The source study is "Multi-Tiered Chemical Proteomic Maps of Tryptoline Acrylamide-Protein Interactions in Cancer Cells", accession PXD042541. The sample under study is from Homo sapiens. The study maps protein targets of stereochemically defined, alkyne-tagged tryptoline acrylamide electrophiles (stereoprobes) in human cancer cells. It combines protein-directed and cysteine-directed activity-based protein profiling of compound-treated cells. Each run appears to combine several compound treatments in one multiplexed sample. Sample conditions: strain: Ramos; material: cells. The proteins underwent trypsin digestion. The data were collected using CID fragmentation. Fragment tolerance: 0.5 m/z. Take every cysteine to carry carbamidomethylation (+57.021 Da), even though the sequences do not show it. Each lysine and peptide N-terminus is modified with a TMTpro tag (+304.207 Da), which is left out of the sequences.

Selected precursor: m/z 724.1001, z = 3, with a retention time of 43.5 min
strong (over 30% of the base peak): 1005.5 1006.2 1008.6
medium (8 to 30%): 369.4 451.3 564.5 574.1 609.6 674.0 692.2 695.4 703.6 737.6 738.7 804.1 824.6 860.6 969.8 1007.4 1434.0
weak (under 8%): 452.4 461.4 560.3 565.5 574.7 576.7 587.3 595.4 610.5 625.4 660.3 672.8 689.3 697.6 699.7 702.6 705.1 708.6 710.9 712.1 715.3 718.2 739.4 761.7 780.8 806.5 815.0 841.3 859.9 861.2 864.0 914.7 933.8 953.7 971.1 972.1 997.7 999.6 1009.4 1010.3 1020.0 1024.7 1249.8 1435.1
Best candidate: KPSPQAEEMLK
Estimated confidence: confident
PTMs: only the fixed ones | Chemical formula: C78[13C]21H167N17[15N]6O27S | Precursor mass error: +6.2 ppm | Intensity explained: 40% | Cleavages seen: 8 of 10 | From protein: MAD2L1-binding protein (MAD2L1BP, Q15013) | Location: 100-110 | Species: Homo sapiens | Observed mass: 2169.278 Da | Order taken from the database: P2-S3, P4-Q5
Marked peaks:
mz,ion
369.4,b1++
451.3,y1
452.4,y1 iso1
461.4,b3++
564.5,y2
565.5,y2 iso1
574.1,b5++
609.6,b6++
625.4,y8++
674.0,b7++
695.4,y3
737.6,b1
738.7,b8++
804.1,b9++
824.6,y4
860.6,b10++
953.7,y5
1024.7,y6
1249.8,y8
1434.0,y10
1435.1,y10 iso1